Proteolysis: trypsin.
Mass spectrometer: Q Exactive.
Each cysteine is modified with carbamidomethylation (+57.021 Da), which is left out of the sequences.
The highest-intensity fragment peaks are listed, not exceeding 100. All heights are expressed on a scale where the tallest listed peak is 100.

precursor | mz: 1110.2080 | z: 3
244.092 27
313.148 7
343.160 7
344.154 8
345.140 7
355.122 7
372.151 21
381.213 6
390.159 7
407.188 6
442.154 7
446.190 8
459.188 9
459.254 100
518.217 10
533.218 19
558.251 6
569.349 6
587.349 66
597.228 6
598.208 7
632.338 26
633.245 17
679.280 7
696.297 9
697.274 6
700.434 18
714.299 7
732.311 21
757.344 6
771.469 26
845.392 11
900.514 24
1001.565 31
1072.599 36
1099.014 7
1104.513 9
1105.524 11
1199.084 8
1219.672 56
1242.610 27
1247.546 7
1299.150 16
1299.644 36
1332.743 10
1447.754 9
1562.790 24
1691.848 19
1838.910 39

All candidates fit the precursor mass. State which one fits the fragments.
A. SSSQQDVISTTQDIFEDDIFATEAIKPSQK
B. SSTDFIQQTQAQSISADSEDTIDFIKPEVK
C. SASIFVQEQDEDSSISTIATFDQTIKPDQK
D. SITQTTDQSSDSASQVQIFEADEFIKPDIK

A = SSSQQDVISTTQDIFEDDIFATEAIKPSQK.

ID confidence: near certain, 99%
Annotation:
y4	459.254
y5	587.349
y11	1219.672
y16	1838.910
y23++ isotope	1299.644
y10	1072.599
y9	1001.565
b3-H2O	244.092
y22++	1242.610
y7	771.469
y14	1562.790
y8	900.514
b4-H2O	372.151
b7	732.311
y15	1691.848
y6	700.434
b6	633.245
y23++	1299.150
b8	845.392
y12	1332.743
b5	518.217
p-NH3+++	1104.513
y13	1447.754
int SQQ	344.154
y21++	1199.084
int TTQD	446.190
int TQD	345.140
b7-H2O	714.299
int PSQ	313.148
int QDV	343.160
b4	390.159
y5-H2O	569.349